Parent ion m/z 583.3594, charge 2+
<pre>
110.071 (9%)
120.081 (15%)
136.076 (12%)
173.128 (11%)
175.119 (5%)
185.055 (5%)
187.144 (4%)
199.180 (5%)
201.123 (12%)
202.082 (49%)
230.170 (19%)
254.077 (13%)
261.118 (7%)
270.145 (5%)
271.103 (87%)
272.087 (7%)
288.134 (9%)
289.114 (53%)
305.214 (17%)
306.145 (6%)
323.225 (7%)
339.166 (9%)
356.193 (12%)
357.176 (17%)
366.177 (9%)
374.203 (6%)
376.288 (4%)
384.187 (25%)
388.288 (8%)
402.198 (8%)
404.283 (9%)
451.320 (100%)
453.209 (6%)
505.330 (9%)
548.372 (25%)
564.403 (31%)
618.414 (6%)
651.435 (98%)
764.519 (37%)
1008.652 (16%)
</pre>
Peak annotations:
ion	m/z
int. SL-CO	173.128
b2-NH3+	185.055
int. SL	201.123
b2+	202.082
a3+	261.118
b3-H2O+	271.103
b3-NH3+	272.087
b3+	289.114
intact tag	305.214
a4+	374.203
b4-H2O+	384.187
b4+	402.198
y1+	451.320
y2+	564.403
y3+	651.435
y4+	764.519
Likeliest peptide: SNSLISIK(+304.21)
Posterior probability: 0.99
Other candidates: -
Modified residues: a TMTpro tag on K8 | Monoisotopic mass: 1164.7039 Da | Mass error: +0.3 ppm | Cleavages seen: 6 of 7 | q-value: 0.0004 | Species: Mus musculus | Residues whose order the peaks leave open: S1-N2

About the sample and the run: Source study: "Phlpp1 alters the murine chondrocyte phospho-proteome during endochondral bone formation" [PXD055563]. The sample material stems from Mus musculus. Proteins were subjected to digestion with trypsin. Instrument used: Orbitrap Fusion Lumos.